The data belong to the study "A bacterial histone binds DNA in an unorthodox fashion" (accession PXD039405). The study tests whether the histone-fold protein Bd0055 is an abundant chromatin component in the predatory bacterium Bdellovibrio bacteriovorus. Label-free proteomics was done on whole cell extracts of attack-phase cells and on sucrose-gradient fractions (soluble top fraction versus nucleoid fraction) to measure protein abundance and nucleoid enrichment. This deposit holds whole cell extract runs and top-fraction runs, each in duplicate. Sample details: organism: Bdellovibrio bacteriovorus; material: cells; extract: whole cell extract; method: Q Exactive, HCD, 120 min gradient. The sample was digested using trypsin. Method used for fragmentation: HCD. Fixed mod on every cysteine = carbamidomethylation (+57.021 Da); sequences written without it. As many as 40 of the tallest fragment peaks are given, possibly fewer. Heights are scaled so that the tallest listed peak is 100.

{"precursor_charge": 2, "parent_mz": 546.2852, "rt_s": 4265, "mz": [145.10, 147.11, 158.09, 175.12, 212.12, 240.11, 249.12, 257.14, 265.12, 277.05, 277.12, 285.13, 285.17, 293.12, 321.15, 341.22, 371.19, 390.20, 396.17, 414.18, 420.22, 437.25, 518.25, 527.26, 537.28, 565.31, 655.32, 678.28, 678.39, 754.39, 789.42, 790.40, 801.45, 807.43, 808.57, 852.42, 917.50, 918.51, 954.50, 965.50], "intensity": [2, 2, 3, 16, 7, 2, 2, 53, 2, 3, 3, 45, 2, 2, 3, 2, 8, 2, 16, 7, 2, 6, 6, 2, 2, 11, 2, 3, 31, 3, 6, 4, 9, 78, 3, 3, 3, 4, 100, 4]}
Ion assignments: y1 +R (175.12); y3 +VY (437.25); y4 +Q (565.31); y5 +L (678.39); y6 +E (807.43); y7 +F (954.50); b2 +HF (285.13); b3 +E (414.18); b4 +L (527.26); b5 +Q (655.32); b6 +V (754.39); y1-NH3 (158.09); y2-NH3 (321.15); y3-NH3 (420.22); y6-H2O (789.42); y6-NH3 (790.40); b3-H2O (396.17); a2 (257.14); prec-H2O^2 (537.28); int. FE-CO (249.12); int. FE (277.12); int. LQV (341.22); int. ELQ (371.19); int. FEL (390.20)
Proposed sequence: HFELQVYR
Certainty: very high, 99%
Molecular formula: C51H74N14O13 | Calculated monoisotopic mass: 1090.5560 Da | Explained intensity: 88% | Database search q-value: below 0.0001 | Source protein: ATP synthase gamma chain (atpG, Q6MGM6) | Location: 229-236 | Neutral mass: 1090.556 Da | Order not shown by the fragments: none